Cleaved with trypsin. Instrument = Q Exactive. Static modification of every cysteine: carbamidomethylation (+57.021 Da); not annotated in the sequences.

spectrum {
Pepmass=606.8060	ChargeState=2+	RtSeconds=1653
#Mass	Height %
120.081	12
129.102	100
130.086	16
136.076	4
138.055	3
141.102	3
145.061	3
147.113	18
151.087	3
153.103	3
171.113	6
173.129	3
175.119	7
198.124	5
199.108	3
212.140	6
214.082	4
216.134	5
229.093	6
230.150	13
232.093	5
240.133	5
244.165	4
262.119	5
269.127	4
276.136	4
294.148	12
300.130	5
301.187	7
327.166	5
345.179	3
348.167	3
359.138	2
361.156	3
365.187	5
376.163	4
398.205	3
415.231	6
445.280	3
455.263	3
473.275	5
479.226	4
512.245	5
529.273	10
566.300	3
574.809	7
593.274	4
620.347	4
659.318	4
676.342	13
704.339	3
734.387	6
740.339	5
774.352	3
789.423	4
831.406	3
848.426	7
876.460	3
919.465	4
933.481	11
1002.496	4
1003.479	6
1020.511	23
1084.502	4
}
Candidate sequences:
1. KSGSLFNNAM(+15.99)K: 99%
Modifications: oxidation on M10
Mass error: +0.5 ppm
Share of listed intensity explained: 77%
Cleavages seen: 8 of 10
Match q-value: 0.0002
Neutral mass: 1211.597 Da
Assignments:
imm(F)	120.081
y(1)-H2O	129.102
y(1)-NH3	130.086
y(1)	147.113
b(2)-H2O	198.124
b(2)-NH3	199.108
int. SGS-H2O	214.082
b(2)	216.134
y(2)-CH4SO	230.150
int. SGS	232.093
y(2)-H2O	276.136
y(2)	294.148
int. NNA	300.130
y(3)-CH4SO	301.187
int. SGSL	345.179
y(3)	365.187
int. FNN	376.163
y(4)-CH4SO	415.231
a(5)	445.280
b(5)-H2O	455.263
b(5)	473.275
y(4)	479.226
y(5)-CH4SO	529.273
precursor-CH4SO^2+	574.809
y(5)	593.274
b(6)	620.347
y(6)-CH4SO	676.342
b(7)	734.387
y(6)	740.339
y(7)-CH4SO	789.423
b(8)-NH3	831.406
b(8)	848.426
y(8)-CH4SO	876.460
b(9)	919.465
y(9)-CH4SO	933.481
b(10)-CH4SO	1002.496
y(10)-CH4SO	1020.511
y(10)	1084.502